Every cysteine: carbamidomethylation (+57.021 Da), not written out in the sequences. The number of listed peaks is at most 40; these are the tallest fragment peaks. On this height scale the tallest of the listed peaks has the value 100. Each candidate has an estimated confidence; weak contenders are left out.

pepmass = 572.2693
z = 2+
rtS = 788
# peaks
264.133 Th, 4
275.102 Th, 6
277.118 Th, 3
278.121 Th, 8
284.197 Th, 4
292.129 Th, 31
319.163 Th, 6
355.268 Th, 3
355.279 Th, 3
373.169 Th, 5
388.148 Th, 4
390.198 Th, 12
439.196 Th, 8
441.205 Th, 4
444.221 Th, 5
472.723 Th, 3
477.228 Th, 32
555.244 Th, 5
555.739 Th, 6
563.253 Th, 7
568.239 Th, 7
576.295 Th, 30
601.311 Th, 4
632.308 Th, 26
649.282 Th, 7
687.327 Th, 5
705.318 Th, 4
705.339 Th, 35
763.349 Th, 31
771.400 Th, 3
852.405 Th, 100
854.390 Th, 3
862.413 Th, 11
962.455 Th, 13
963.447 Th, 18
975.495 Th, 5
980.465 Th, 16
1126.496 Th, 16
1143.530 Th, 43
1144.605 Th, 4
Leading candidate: YQFEVSADGK (confidence 0.99)
Elemental formula: C51H74N12O18
Theoretical neutral mass: 1142.5244 Da
Precursor error: -0.3 ppm
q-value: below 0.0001
From protein: alpha-L-fucosidase (Amuc_0392, B2UNB9)
Observed mass: 1142.524 Da
Matched peaks:
a2: 264.13
b2-NH3: 275.10
internal-FE: 277.12
b2: 292.13
y3: 319.16
y4-NH3: 373.17
y4: 390.20
b3: 439.20
y5: 477.23
b4: 568.24
y6: 576.30
y7-H2O: 687.33
y7: 705.34
y8: 852.41
y9-H2O: 962.46
y9-NH3: 963.45
y9: 980.47
precursor: 1143.53

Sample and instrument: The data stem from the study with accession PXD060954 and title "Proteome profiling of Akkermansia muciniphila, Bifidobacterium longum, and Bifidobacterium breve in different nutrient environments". The sample comes from Akkermansia muciniphila ATCC BAA-835. The sample: strain: ATCC BAA-835; treatment: monoculture; medium: BHI base medium; material: cell pellet; time: 24 h. Peptides were generated by digestion with trypsin. Data acquired on timsTOF Pro.